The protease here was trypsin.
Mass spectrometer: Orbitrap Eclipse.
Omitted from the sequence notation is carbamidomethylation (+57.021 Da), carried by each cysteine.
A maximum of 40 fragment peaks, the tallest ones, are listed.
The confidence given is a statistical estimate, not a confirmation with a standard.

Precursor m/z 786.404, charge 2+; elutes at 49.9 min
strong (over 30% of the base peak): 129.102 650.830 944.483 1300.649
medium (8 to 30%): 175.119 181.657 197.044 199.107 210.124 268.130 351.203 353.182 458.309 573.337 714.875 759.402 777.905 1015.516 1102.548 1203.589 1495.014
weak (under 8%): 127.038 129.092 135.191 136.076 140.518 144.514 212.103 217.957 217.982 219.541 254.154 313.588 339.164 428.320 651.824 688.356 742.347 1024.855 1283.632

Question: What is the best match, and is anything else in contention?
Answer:
#1 [+42.0106]-TKPTSAGQADDALVR, probability 99%

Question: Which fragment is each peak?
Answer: 175.119 -> y1, 199.107 -> PT internal, 254.154 -> b2-18, 351.203 -> b3-18, 458.309 -> y4, 573.337 -> y5, 650.830 -> y13^2+, 688.356 -> y6, 714.875 -> y14^2+, 759.402 -> y7, 944.483 -> y9, 1015.516 -> y10, 1102.548 -> y11, 1203.589 -> y12, 1283.632 -> y13-17, 1300.649 -> y13

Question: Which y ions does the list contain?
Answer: y1, y4, y5, y6, y7, y9, y10, y11, y12, y13 and y14.